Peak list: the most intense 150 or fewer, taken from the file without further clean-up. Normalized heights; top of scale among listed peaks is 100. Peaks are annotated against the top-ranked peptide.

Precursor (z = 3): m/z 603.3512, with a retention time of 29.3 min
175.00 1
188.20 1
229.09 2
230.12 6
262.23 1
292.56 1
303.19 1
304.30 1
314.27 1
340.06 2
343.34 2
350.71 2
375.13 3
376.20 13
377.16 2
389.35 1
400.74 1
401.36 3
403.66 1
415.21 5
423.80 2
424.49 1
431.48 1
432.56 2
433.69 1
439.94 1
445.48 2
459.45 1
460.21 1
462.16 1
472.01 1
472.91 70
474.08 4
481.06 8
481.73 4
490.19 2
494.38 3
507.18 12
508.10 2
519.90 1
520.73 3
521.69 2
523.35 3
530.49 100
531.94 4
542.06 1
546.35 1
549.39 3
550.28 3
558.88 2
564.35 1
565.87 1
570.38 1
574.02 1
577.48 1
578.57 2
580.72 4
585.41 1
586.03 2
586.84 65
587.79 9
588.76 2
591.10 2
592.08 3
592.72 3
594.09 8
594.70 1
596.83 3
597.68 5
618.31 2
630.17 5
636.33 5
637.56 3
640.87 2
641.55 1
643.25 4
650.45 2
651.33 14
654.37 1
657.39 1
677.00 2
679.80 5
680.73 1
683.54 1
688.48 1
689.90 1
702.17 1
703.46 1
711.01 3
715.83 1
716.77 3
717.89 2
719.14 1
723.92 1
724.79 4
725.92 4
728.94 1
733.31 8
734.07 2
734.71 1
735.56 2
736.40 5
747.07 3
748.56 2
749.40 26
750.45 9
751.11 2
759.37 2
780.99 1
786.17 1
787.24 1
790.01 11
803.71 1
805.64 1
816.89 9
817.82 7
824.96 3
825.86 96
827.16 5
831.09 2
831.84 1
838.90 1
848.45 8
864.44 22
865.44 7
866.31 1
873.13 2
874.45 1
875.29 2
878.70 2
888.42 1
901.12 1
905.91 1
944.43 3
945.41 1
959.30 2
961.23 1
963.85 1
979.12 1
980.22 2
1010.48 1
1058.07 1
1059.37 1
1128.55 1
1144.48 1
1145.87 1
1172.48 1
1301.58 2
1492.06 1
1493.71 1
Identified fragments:
y1 +K[TMT6plex]: 376.20
y2 +M: 507.18
y3 +E: 636.33
y4 +I: 749.40
y4++: 375.13
y5 +D: 864.44
y8++ +K[TMT6plex]ED: 733.31
b1 +[TMT6plex]-I: 343.34
b2++ +K[TMT6plex]: 350.71
b3++ +E: 415.21
b4 +D: 944.43
b4++: 472.91
b5++ +D: 530.49
b6++ +I: 586.84
b7++ +E: 651.33
b8++ +M: 716.77
y3-H2O: 618.31
y1 13C: 377.16
y2 13C: 508.10
y4 13C: 750.45
y5 13C: 865.44
b4 13C: 945.41
Best hit: [TMT6plex]-IK[TMT6plex]EDDIEMK[TMT6plex], probability 99%
Mods: a TMT 6/10/11-plex tag on the N-terminus, a TMT 6/10/11-plex tag on K2 and a TMT 6/10/11-plex tag on K9
Molecular formula: C71[13C]12H141N14[15N]3O24S
Precursor mass error: -2.9 ppm
Share of listed intensity explained: 50%
Protein: Ubinuclein-2 (UBN2, Q6ZU65)
Position in protein: 271-279
Organism: Homo sapiens

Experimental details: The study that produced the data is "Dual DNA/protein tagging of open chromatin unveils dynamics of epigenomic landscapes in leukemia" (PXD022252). Organism of origin: Homo sapiens. Sample conditions: material: nuclear lysate; extract: streptavidin enrichment of biotin-tagged chromatin proteins. Peptides were generated by digestion with trypsin. Mass spectrometer: LTQ Orbitrap. Fragmentation method: CID. Fragment m/z values are accurate only to about 0.5.